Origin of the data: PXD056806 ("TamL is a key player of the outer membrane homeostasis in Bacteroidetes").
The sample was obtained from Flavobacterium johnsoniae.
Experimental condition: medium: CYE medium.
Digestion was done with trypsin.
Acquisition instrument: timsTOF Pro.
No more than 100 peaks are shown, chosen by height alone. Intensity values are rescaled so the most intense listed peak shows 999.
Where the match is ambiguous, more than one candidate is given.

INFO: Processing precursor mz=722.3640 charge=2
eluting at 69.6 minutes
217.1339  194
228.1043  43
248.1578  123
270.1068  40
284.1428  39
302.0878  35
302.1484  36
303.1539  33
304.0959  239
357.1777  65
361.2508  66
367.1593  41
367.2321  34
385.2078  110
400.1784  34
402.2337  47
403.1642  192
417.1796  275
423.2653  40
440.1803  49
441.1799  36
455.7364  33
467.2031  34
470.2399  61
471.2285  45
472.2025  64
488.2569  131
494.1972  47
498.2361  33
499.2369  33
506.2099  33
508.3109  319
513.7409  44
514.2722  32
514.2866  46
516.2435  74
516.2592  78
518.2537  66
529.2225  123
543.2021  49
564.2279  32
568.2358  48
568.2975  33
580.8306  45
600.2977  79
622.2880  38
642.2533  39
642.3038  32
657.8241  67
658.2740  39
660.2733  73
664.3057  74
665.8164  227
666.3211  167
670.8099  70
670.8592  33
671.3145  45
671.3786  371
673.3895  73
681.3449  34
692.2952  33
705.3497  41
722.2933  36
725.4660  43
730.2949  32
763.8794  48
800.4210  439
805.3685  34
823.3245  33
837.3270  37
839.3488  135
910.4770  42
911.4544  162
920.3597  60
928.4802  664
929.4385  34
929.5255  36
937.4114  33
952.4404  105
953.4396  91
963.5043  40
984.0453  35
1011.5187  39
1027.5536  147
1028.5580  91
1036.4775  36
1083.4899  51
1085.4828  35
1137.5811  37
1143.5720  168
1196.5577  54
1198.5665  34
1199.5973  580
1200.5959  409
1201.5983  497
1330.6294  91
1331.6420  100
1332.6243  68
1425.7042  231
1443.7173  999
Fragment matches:
248.1578 y2 +TK
361.2508 y3 +I
508.3109 y4 +F
671.3786 y5 +Y
800.4210 y6 +E
928.4802 y7 +Q
1027.5536 y8 +V
514.2722 y8^2+
1199.5973 y10 +GD
600.2977 y10^2+
1330.6294 y11 +M
665.8164 y11^2+
302.1484 b3 +LMG
417.1796 b4 +D
516.2435 b5 +V
1083.4899 b9
1196.5577 b10 +I
910.4770 y7-18
911.4544 y7-17
455.7364 y7-18^2+
284.1428 b3-18
498.2361 b5-18
217.1339 a2
1443.7173 precursor
304.0959 MGD internal
357.1777 VQE internal
400.1784 GDVQ internal
403.1642 MGDV internal
440.1803 EYF internal
472.2025 DVQE internal
568.2358 QEYF internal
666.3211 y11^2+ M+1
1028.5580 y8 M+1
1200.5959 y10 M+1
1201.5983 y10 M+2
1331.6420 y11 M+1
Proposed peptides:
#1 LMGDVQEYFITK | 99%
Molecular formula: C66H102N14O20S; Precursor error: +1.3 ppm; Intensity explained: 67%; Bond coverage: 10 of 11; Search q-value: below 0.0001